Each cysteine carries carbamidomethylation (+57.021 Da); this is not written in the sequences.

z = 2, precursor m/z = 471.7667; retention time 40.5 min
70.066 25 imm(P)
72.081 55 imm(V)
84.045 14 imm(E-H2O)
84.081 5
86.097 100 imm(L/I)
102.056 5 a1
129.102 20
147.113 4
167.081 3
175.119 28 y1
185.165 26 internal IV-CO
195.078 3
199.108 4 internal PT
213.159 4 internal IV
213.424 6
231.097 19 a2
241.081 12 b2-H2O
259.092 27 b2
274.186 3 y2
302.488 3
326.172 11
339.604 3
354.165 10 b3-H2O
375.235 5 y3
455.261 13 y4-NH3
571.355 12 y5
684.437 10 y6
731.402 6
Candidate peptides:
1. EEIVPTVR 99%
PTMs: none
Formula: C41H71N11O14
Theoretical neutral mass: 941.5182 Da
Precursor error: +0.7 ppm
Explained intensity: 85%
Bond coverage: 5 of 7
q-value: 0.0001
Precursor neutral mass: 941.519 Da

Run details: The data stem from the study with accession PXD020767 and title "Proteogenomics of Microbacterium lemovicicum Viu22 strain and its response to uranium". Species: Microbacterium sp. LEw-1055. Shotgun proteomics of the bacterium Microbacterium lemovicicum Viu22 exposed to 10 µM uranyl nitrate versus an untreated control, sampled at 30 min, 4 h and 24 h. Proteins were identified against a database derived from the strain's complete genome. Conditions of this sample: strain: Viu22. Digest: trypsin. MS instrument: Q Exactive HF.